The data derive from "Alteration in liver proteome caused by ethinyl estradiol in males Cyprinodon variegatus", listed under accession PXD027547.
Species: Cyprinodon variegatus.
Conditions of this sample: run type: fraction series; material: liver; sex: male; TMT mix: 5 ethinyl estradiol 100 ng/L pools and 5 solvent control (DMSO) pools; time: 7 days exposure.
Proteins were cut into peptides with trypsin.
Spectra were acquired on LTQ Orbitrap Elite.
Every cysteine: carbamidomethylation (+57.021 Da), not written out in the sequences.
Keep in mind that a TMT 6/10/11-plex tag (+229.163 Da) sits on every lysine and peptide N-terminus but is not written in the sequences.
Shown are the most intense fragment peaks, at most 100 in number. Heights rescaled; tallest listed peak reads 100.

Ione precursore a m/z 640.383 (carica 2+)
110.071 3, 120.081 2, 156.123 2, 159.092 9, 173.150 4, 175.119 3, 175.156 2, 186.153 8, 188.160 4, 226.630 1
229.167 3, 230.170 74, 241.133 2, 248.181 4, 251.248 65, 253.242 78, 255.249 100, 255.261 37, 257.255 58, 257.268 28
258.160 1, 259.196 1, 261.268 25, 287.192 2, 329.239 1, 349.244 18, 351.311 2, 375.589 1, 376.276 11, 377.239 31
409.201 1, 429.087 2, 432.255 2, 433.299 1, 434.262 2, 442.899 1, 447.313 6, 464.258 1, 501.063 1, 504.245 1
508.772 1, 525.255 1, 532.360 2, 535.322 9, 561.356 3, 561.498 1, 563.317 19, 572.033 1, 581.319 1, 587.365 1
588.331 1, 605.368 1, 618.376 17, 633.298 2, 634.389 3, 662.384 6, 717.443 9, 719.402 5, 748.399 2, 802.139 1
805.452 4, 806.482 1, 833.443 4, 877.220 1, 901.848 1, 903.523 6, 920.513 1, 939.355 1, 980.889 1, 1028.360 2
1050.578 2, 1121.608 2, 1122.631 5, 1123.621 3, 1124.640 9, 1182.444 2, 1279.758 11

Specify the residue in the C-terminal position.
Lysine, K.

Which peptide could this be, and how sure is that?
FWVGNAK
Assignment confidence: confident

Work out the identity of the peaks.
{"230.170": "whole tag", "377.239": "b1", "563.317": "b2", "349.244": "a1", "618.376": "y4", "376.276": "y1", "1279.758": "precursor", "535.322": "a2", "717.443": "y5", "159.092": "immonium W", "662.384": "b3", "447.313": "y2", "903.523": "y6", "719.402": "b4", "833.443": "b5", "805.452": "a5", "634.389": "a3", "561.356": "y3", "120.081": "immonium F"}

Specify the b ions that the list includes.
b1, b2, b3, b4 and b5.